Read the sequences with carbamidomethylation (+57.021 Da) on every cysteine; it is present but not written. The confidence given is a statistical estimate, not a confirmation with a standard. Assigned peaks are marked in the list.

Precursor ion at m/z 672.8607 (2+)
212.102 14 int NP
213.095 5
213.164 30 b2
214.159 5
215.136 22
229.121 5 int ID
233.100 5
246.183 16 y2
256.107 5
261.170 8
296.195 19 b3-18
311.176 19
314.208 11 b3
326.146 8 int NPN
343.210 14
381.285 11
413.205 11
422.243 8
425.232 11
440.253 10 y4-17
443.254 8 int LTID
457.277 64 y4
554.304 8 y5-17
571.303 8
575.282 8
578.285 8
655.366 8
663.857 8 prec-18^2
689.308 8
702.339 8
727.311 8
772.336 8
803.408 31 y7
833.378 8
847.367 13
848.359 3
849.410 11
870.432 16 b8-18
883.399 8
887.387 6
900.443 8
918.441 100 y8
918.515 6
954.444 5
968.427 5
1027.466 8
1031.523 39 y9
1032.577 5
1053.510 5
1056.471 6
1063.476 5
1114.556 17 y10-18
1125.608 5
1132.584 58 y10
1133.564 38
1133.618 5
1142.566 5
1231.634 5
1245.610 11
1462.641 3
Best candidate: VLTIDTMNPNVK
ID confidence: secure
Mods: none
Precursor mass error: -3.7 ppm
Intensity explained: 56%
Bond coverage: 6 of 11
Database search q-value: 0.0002
Order not fixed by the main ion series: V1-L2, T6-N8, P9-N10, V11-K12

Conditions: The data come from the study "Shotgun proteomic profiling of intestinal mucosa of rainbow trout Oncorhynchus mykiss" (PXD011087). The biological material was derived from Oncorhynchus mykiss. Sample details: material: posterior intestinal mucosa; treatment: mock exposure (sterile tryptic soya broth); time: 3 days post exposure; extract: FASP tryptic digest. The enzyme used for digestion was trypsin. The data come from TripleTOF 5600.